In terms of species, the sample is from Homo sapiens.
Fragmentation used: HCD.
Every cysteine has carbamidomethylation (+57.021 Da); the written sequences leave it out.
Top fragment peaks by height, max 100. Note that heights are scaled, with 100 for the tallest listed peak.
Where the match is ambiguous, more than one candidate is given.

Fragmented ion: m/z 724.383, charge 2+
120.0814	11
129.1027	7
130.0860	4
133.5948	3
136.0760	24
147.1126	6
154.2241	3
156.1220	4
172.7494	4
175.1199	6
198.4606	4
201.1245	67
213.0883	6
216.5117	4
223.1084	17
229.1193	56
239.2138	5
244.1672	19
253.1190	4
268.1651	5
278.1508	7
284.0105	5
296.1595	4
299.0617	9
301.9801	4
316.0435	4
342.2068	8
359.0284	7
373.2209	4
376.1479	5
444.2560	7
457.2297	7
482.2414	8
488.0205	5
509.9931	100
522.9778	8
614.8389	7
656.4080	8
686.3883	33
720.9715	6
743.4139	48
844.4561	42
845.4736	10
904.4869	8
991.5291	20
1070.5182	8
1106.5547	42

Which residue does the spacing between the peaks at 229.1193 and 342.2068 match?
Taking the difference yields 113.0875, in agreement with leucine or isoleucine (L/I), residue mass 113.0841.

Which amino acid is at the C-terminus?
K, lysine.

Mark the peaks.
immonium F = 120.0814, y1-H2O = 129.1027, y1-NH3 = 130.0860, y1 = 147.1126, a2 = 201.1245, b2 = 229.1193, y2 = 244.1672, internal PPT-H2O = 278.1508, internal PPT = 296.1595, b3 = 342.2068, b4 = 457.2297, y6 = 686.3883, y7 = 743.4139, y8 = 844.4561, y9 = 991.5291, y10 = 1106.5547

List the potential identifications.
{"DLLDFTGPPTFPK": "99%"}

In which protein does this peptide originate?
MAP7 domain-containing protein 2 (MAP7D2, Q96T17), residues 688 to 700.

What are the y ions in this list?
y1, y2, y6, y7, y8, y9 and y10.

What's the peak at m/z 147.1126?
Assignment for m/z 147.1126: y1, i.e. the last residue (K), charge 1+.